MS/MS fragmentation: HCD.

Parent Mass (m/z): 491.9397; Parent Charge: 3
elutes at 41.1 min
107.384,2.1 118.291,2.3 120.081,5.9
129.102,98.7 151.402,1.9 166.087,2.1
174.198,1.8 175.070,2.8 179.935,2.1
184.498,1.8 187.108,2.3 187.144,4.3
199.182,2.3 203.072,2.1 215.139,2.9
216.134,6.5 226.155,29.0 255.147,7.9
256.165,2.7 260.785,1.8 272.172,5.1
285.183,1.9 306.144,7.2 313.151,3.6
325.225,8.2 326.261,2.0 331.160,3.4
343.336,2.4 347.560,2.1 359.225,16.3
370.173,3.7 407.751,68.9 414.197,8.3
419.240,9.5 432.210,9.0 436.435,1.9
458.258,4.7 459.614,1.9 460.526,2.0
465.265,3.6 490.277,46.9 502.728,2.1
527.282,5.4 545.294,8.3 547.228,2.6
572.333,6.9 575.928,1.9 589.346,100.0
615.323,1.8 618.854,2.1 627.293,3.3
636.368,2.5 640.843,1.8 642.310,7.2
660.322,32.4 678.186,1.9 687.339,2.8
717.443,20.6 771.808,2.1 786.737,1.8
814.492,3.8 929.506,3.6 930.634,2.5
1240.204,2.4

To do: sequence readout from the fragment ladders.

The precursor ion at m/z 491.9397 carries charge 3+, so its neutral mass is 1472.797 Da.

y series | from C-terminus | start H2O + H+ (19.018):
y2 272.172: +253.154 = possibly P + R (order not shown)
y3 419.240: +147.068 = F
y4 490.277: +71.037 = A
y5 589.346: +99.069 = V
y6 717.443: +128.097 = K
y7 814.492: +97.049 = P
Difference between MH+ and the last y ion: 659.31 = an open gap

b series from the N-terminal end, starting value H+ (1.007):
b(n) 331.160: +330.153 = an open gap
b(n) 432.210: +101.050 = T
b(n) 545.294: +113.084 = L/I
b(n) 660.322: +115.028 = D

That gives [gap 330.153]TLDPKVAF[gap 253.154]; these steps do not settle the rest. Leu and Ile weigh the same, so both are written L.

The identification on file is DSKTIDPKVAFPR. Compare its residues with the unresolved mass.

- DSK: calculated 330.154, observed 330.153
- PR: calculated 253.154, observed 253.154
Its calculated mass is 1472.799 Da, and the precursor gives 1472.797.

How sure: 99%
Identified fragments:
120.081: imm(F)
166.087: b3++
175.070: a2+
187.144: internal TI-CO
215.139: internal TI
216.134: internal SK
226.155: internal PK
255.147: y2-NH3+
272.172: y2+
313.151: b3-H2O+
325.225: internal PKV
331.160: b3+
359.225: y6++
407.751: y7++
414.197: b4-H2O+
419.240: y3+
432.210: b4+
458.258: internal KTID
465.265: y8++
490.277: y4+
527.282: b5-H2O+
545.294: b5+
572.333: y10++
589.346: y5+
636.368: y11++
642.310: b6-H2O+
660.322: b6+
717.443: y6+
814.492: y7+